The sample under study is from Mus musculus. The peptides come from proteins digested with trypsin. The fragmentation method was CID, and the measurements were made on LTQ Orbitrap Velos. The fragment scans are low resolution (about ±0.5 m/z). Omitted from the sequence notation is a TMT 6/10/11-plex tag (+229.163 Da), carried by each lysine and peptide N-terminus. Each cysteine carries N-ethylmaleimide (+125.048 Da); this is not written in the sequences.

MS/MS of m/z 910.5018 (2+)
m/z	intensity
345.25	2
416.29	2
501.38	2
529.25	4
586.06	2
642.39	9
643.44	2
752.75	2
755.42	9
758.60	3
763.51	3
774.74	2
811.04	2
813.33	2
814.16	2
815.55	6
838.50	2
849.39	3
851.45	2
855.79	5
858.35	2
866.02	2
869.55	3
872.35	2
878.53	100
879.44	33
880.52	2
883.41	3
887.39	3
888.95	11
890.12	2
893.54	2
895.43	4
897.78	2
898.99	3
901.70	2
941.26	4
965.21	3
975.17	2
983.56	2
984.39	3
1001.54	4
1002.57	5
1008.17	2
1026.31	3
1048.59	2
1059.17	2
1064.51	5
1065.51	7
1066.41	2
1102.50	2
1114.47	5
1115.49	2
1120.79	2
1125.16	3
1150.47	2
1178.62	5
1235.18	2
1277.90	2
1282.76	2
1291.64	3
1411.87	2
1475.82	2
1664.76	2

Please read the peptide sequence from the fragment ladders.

The uncharged mass of the precursor at m/z 910.5018 (2+) is 1818.989 Da.

The y-ion series, read from the C-terminus, with a start of 19.018 (water plus a proton):
y ion 879.44: +860.42 = a stretch of undetermined residues
y ion 1065.51: +186.07 = W
y ion 1178.62: +113.11 = L/I
y ion 1291.64: +113.02 = L/I
Going from the last y ion to the whole peptide (MH+): 528.36 = perhaps A + C(+125.05), or L/I + W, after taking off the terminal +229.16 (order unknown)

b series, read from the N-terminus, starting from a proton (1.007):
b1 345.25: +344.24 = D with the terminal +229.16
b2 416.29: +71.04 = A
b3 529.25: +112.96 = L/I
b4 642.39: +113.14 = L/I
b5 755.42: +113.03 = L/I

So far the sequence reads DALLLW[gap 860.42], with masses in place of the unread parts. L is written for L/I.

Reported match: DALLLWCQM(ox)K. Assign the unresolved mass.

860.42 = C(nem)QM(ox)K(tmt) (calculated 860.409)
Peptide mass: 1818.978 Da (calculated).

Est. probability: 99%
Peaks accounted for: 345.25 [b1] | 416.29 [b2] | 501.38 [a3] | 529.25 [b3] | 642.39 [b4] | 643.44 [b4 isotope] | 755.42 [b5] | 879.44 [y4] | 880.52 [y4 isotope] | 1065.51 [y5] | 1066.41 [y5 isotope] | 1178.62 [y6] | 1291.64 [y7]